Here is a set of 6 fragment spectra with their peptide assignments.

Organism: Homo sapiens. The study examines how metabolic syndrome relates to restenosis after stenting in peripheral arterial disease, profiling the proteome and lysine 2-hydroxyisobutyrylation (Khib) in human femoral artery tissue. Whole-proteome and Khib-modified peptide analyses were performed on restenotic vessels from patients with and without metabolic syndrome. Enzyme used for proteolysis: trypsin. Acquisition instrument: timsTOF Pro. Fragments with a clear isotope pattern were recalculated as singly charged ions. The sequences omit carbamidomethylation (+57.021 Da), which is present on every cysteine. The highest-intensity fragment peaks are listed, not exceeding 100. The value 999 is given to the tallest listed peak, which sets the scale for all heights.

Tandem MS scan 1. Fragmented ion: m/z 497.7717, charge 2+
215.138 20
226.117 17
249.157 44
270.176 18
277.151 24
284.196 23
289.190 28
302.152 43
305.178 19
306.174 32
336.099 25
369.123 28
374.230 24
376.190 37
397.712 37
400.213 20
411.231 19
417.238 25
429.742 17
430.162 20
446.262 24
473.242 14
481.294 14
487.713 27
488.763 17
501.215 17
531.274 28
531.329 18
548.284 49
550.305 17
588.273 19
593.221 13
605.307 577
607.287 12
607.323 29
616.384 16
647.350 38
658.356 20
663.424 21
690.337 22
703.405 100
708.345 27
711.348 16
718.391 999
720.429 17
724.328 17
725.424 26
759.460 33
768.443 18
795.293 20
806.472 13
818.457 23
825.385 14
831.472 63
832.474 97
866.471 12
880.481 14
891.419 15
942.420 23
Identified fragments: 417.24: y3, 548.28: y4, 605.31: y5, 718.39: y6, 831.47: y7, 277.15: b2, 400.21: y3-NH3, 588.27: y5-NH3, 249.16: a2, 488.76: precursor-H2O^2+, 284.20: internal-IIG, 302.15: internal-IGM
Best match: YIIGMLER (very strong, 99%)

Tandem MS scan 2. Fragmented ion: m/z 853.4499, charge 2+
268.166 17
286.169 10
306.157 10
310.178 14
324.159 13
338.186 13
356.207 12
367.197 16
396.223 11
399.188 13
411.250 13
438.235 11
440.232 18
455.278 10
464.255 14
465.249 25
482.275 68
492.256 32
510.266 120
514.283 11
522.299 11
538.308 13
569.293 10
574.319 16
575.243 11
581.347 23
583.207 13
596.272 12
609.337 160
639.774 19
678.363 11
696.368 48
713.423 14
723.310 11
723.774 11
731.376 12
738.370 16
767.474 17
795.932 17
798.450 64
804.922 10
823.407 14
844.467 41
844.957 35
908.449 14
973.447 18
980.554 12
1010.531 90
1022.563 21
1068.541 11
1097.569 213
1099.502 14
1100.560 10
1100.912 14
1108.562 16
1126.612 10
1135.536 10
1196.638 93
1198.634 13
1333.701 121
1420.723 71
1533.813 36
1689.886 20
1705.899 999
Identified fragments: 798.45: y6, 1010.53: y8, 1097.57: y9, 1196.64: y10, 1333.70: y11, 1420.72: y12, 1533.81: y13, 510.27: b5, 609.34: b6, 696.37: b7, 908.45: b9, 1108.56: b11, 268.17: b3-H2O, 492.26: b5-H2O, 678.36: b7-H2O, 482.28: a5, 1705.90: precursor, 399.19: internal-VSPD
Best match: ATISHVSPDSLYLFR (very strong, 99%)

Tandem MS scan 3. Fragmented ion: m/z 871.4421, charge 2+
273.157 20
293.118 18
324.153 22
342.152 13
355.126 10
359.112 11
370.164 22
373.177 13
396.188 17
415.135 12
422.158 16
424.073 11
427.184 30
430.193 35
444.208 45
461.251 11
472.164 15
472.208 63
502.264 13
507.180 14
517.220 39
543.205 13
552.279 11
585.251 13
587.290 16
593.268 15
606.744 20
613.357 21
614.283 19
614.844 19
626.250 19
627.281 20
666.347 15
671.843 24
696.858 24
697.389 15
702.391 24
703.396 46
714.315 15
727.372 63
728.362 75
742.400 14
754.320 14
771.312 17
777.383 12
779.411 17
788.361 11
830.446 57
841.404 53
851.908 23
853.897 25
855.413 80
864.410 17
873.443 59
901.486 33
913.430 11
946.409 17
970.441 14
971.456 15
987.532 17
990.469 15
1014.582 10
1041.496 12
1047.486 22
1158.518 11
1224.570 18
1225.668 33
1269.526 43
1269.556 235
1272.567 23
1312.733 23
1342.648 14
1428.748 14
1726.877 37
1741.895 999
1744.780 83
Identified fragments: 461.25: y4, 702.39: y6, 830.45: y7, 901.49: y8, 1014.58: y9, 1225.67: y11, 430.19: b4, 517.22: b5, 614.28: b6, 841.40: b8, 1741.90: precursor
Best match: ADKDSPNLAQLQQASR (strong, 90%)

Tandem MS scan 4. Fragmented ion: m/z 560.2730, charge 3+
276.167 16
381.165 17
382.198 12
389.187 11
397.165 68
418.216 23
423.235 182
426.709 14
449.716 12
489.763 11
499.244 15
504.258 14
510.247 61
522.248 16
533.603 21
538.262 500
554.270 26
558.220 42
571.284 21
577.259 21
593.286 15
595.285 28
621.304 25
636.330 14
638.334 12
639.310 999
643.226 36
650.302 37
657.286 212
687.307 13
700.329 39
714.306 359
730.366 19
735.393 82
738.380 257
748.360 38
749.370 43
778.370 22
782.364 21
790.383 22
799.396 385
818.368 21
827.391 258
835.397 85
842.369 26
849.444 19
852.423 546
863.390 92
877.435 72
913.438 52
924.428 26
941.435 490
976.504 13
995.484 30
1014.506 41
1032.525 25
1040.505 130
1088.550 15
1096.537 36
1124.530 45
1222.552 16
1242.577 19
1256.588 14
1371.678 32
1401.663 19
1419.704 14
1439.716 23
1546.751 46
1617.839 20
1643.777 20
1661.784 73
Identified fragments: 276.17: y2, 423.24: y3, 538.26: y4, 639.31: y5, 738.38: y6, 852.42: y7, 426.71: y7^2+, 1419.70: y12, 790.38: y13^2+, 397.17: b3, 510.25: b4, 657.29: b5, 714.31: b6, 827.39: b7, 941.44: b8, 1040.51: b9, 571.28: b10^2+, 1256.59: b11, 621.30: y5-H2O, 835.40: y7-NH3, 593.29: b5-CH4SO, 877.44: b8-CH4SO, 976.50: b9-CH4SO, 1124.53: b10-NH3, 799.40: a7, 913.44: a8, 554.27: precursor-H2O^3+, 558.22: internal-CHLM[Oxidation]
Best match: VCHLM[Oxidation]GINVTDFTR (very strong, 99%)

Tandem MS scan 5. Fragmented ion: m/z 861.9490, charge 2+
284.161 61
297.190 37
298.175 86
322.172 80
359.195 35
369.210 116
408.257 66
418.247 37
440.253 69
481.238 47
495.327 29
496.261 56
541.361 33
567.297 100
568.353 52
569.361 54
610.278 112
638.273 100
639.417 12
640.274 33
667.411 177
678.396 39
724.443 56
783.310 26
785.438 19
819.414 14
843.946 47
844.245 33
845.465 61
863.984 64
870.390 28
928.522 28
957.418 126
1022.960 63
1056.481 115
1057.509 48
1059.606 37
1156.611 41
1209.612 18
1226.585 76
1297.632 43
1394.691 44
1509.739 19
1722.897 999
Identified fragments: 496.26: y4, 567.30: y5, 957.42: y9, 1056.48: y10, 1226.59: y12, 1297.63: y13, 568.35: b6, 667.41: b7, 1156.61: b12, 408.26: b4-H2O, 1209.61: b13-H2O, 639.42: a7, 1722.90: precursor, 298.18: internal-PSI, 369.21: internal-PSIA
Best match: KPSIAAVVGSMDAHPSR (strong, 90%)

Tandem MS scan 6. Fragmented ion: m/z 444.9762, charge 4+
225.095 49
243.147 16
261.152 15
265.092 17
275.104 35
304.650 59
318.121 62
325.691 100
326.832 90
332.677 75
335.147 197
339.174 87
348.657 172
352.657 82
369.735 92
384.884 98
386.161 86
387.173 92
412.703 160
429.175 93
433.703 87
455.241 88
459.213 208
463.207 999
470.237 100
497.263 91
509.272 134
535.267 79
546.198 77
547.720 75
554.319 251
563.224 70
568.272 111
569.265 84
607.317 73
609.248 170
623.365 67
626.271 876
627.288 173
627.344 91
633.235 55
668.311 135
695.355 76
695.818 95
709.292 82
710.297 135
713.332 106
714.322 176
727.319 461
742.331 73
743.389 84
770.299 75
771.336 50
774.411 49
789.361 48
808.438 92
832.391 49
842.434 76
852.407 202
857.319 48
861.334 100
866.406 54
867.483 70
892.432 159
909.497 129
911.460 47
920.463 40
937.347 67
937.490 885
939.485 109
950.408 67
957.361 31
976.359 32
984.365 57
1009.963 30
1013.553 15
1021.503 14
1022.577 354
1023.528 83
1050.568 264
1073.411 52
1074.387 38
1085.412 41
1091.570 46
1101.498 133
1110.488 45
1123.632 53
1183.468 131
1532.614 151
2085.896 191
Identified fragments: 335.15: y2, 463.21: y3, 626.27: y4, 727.32: y5, 832.39: y13^2+, 808.44: b7, 937.49: b8, 1050.57: b9, 318.12: y2-NH3, 609.25: y4-NH3, 710.30: y5-NH3, 920.46: b8-NH3, 1022.58: a9
Best match: IKHRTGDEITYQCR (very strong, 99%)